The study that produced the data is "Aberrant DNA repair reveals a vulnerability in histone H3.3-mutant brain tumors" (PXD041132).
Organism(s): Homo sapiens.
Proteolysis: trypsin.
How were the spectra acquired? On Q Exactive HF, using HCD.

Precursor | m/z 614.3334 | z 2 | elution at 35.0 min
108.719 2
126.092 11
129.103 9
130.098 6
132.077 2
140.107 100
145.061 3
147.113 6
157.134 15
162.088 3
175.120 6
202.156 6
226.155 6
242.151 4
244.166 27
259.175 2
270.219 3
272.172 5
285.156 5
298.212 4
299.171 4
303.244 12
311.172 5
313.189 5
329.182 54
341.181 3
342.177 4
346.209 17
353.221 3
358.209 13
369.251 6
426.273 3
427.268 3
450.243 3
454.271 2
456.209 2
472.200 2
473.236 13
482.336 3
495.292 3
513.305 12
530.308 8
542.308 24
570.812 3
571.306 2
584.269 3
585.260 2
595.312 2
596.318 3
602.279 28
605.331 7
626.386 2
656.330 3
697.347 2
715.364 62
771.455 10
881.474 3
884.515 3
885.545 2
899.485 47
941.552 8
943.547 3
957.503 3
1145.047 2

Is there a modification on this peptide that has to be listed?
Reportable modification: yes; propionylation on K3 and propionylation on K4.

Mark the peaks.
147.11: y1 +K, 244.17: y2 +P, 358.21: y3 +N, 473.24: y4 +D, 602.28: y5 +E, 715.36: y6 +L, 899.49: y7 +K(+56.03), 450.24: y7++, 542.31: y8++ +K(+56.03), 570.81: y9++ +G, 145.06: b2 +SG, 329.18: b3 +K(+56.03), 513.31: b4 +K(+56.03), 626.39: b5 +L, 129.10: y1-H2O, 226.16: y2-H2O, 341.18: y3-NH3, 456.21: y4-NH3, 584.27: y5-H2O, 697.35: y6-H2O, 881.47: y7-H2O, 311.17: b3-H2O, 495.29: b4-H2O, 605.33: precursor-H2O++, 242.15: GK(+56.03) internal, 270.22: K(+56.03)L-CO internal, 298.21: K(+56.03)L internal, 369.25: K(+56.03)K(+56.03) internal, 426.27: GK(+56.03)K(+56.03) internal, 482.34: K(+56.03)K(+56.03)L internal

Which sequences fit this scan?
SGK(+56.03)K(+56.03)LEDNPK (prob. 0.90)

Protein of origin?
Elongation factor 1-alpha 2 (EEF1A2, Q05639), residues 383 to 392.

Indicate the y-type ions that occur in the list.
y1, y2, y3, y4, y5, y6, y7, y8 and y9.